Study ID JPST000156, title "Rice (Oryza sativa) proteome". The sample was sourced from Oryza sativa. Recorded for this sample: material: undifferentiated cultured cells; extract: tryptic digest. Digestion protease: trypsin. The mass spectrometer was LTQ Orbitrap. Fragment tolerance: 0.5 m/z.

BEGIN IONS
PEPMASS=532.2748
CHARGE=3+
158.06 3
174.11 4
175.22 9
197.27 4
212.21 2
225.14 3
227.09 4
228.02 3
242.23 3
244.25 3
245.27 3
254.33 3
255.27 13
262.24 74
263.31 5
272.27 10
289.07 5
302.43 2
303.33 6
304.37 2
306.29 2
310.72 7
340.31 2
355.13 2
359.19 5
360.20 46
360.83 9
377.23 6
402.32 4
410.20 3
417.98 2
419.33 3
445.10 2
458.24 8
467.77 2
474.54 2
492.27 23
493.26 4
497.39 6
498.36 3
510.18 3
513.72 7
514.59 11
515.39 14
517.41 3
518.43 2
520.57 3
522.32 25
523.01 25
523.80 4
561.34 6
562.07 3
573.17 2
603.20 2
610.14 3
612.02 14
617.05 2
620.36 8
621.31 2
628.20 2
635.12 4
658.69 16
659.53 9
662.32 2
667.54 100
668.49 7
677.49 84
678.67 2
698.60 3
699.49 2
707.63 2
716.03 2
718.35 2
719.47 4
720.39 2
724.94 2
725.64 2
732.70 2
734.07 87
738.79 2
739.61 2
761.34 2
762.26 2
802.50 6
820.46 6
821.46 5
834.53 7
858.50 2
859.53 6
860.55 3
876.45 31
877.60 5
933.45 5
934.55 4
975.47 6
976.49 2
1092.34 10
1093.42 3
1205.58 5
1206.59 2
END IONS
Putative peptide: KIMTSTVDVKDDSR
Probability correct: 99%
Mods: none | Calculated mass: 1593.8032 Da | Share of listed intensity explained: 64% | Bonds covered: 11 of 13 | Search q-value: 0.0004 | Residues the ladder does not order: T4-T6
Identified fragments: 667.54: b(12)++ | 734.07: y(13)++ | 677.49: y(12)++ | 262.24: y(2)+ | 360.20: y(3)-NH3+ or y(6)++ | 876.45: b(8)+ | 492.27: y(4)+ | 658.69: b(12)-H2O++ | 612.02: y(11)++ | 272.27: b(5)-H2O++ | 175.22: y(1)+ | 620.36: y(5)+ | 458.24: y(8)-H2O++ | 834.53: y(7)+ | 859.53: b(8)-NH3+ | 377.23: y(3)+ | 933.45: y(8)+ | 877.60: b(8)+ isotope | 359.19: y(3)-H2O+ | 493.26: y(4)+ isotope | 719.47: y(6)+ | 934.55: y(8)+ isotope | 244.25: y(2)-H2O+ | 860.55: b(8)-NH3+ isotope | 242.23: b(2)+ | 858.50: b(8)-H2O+ | 720.39: y(6)+ isotope | 621.31: y(5)+ isotope